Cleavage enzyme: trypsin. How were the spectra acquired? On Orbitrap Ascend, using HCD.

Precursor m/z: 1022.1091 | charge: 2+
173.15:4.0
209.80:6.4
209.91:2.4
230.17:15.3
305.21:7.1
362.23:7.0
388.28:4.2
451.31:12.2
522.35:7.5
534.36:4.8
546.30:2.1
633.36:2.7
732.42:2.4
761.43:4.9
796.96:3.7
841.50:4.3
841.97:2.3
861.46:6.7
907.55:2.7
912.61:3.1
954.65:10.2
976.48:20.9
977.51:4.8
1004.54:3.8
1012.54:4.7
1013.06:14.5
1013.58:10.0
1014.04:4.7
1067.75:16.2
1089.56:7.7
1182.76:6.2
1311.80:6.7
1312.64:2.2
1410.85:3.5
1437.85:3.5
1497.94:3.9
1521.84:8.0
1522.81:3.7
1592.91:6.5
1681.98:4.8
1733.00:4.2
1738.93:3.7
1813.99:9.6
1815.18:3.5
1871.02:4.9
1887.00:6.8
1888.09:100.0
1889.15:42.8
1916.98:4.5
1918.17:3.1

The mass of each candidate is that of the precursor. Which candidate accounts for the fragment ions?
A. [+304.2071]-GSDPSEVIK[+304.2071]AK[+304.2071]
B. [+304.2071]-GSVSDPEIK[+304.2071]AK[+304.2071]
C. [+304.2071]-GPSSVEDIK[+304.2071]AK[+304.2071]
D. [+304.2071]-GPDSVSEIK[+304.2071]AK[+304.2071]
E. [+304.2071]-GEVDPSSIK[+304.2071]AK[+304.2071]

C: [+304.2071]-GPSSVEDIK[+304.2071]AK[+304.2071]. b and y ions with a match: 12 for A, 12 for B, 18 for C, 12 for D and 12 for E.

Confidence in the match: very strong, 99%
Peak annotations: 305.21 -> cleaved tag | 362.23 -> b1 | 451.31 -> y1 | 522.35 -> y2 | 633.36 -> b4 | 732.42 -> b5 | 761.43 -> b9++ | 796.96 -> b10++ | 841.50 -> y10++ | 861.46 -> b6 | 954.65 -> y3 | 976.48 -> b7 | 1013.58 -> precursor-NH3++ | 1067.75 -> y4 | 1089.56 -> b8 | 1182.76 -> y5 | 1311.80 -> y6 | 1410.85 -> y7 | 1497.94 -> y8 | 1521.84 -> b9 | 1592.91 -> b10 | 1681.98 -> y10